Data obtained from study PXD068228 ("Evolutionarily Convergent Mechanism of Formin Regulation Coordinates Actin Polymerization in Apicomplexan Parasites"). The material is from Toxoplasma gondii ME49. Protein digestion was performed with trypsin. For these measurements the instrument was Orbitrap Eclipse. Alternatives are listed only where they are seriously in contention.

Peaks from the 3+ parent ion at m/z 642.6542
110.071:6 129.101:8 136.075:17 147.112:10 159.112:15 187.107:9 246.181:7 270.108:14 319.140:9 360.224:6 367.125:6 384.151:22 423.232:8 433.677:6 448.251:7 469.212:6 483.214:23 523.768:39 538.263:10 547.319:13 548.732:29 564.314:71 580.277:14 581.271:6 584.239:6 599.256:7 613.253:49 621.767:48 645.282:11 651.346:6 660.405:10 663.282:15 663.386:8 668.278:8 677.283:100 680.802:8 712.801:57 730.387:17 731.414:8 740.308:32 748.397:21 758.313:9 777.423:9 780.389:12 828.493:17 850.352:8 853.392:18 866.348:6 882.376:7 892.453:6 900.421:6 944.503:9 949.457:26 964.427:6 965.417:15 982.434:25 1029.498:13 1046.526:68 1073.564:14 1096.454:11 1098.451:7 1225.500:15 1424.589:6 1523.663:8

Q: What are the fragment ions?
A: y1+ at 147.112, y2+ at 246.181, y5+ at 580.277, y6+ at 740.308, y7+ at 853.392, y8+ at 982.434, b5+ at 564.314, b7+ at 748.397, b8++ at 423.232, b10+ at 1073.564, y1-H2O+ at 129.101, y8-H2O+ at 964.427, y10-NH3++ at 581.271, b7-H2O+ at 730.387, H immonium at 110.071

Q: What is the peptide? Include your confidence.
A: ILEHAPSPVEIC(cam)SC(cam)SVK
Probability: 0.99
Probable second peptide in the scan: SVEM(ox)HHEVMEQAVPGDNVGFNVK/4 at m/z 643.05, with b2+ at 187.107, y3+ at 360.224, y6+ at 663.386, y7+ at 777.423, b7+ at 866.348, y8+ at 892.453, b8+ at 965.417, y10+ at 1046.526, b9+ at 1096.454, b10+ at 1225.500, b12+ at 1424.589, b13+ at 1523.663